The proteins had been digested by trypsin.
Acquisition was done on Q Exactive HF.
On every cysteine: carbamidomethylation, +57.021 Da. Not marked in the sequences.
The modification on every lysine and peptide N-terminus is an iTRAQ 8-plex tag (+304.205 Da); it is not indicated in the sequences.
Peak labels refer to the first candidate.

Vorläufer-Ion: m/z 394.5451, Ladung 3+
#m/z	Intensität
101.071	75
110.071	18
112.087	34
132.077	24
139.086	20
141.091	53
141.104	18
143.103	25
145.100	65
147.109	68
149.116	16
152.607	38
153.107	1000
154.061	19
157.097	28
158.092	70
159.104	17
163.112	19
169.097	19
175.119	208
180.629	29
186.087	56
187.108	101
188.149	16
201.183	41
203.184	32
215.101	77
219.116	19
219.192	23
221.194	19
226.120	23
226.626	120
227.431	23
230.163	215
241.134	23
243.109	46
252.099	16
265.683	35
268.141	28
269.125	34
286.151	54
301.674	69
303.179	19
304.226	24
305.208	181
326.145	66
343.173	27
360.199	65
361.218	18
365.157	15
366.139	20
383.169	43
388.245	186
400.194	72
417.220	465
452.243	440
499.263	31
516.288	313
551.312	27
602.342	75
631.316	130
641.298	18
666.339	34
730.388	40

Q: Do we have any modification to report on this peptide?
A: Yes, as follows: oxidation on M1.

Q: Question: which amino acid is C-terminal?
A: Arginine [R].

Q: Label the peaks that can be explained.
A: imm(Q) = 101.07, imm(R-NH3) = 112.09, y1-NH3 = 158.09, y1 = 175.12, int. GGQ = 243.11, y2-NH3 = 286.15, y2 = 303.18, y3-NH3 = 343.17, y3 = 360.20, y4-NH3 = 400.19, y4 = 417.22, b1 = 452.24, y5-NH3 = 499.26, y5 = 516.29, b2 = 551.31, b3-CH4SO = 602.34, y6 = 631.32, b3 = 666.34, y7 = 730.39

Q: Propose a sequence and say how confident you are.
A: M(ox)VDVGGQR 99%